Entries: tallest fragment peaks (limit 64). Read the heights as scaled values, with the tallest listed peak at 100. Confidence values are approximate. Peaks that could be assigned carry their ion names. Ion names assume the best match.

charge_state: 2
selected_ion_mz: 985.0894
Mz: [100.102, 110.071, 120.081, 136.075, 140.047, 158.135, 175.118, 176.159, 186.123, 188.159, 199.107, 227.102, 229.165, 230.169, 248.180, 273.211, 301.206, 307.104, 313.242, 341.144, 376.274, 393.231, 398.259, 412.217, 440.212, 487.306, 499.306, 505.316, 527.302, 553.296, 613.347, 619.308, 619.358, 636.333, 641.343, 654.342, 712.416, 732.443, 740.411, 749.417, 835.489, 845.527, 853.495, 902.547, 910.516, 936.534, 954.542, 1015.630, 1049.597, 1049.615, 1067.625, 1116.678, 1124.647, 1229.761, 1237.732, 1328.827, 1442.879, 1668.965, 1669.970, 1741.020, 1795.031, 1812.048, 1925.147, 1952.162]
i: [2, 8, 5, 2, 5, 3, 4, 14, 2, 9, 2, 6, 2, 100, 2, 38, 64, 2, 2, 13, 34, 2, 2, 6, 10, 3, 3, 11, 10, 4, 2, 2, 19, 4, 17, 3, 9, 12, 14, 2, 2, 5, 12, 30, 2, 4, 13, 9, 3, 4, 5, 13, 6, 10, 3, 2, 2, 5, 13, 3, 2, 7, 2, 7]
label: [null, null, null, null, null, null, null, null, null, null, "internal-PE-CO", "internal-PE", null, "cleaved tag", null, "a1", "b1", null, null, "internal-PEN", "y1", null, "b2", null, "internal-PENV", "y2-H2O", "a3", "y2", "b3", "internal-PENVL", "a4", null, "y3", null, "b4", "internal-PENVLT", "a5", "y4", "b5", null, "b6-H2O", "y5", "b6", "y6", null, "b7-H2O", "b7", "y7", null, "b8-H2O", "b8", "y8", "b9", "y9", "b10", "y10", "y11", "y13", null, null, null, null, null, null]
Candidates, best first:
  [TMT6plex]-APENVLTIGLLNEK[TMT6plex]	99%
Modifications: a TMT 6/10/11-plex tag on the N-terminus and a TMT 6/10/11-plex tag on K14; Chemical formula: C83[13C]8H155N19[15N]2O26; Mass error: -1.0 ppm; Share of listed intensity explained: 81%; Source protein: 5'-nucleotidase (NEMVEDRAFT_v1g116849, A7SFU1); Protein positions: 244-257; Precursor neutral mass: 1968.164 Da

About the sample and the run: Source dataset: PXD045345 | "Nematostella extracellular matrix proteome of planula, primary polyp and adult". Sample origin: Nematostella vectensis. The sample: material: decellularized mesoglea (extracellular matrix). Proteolysis: trypsin. Instrument for these spectra: Q Exactive.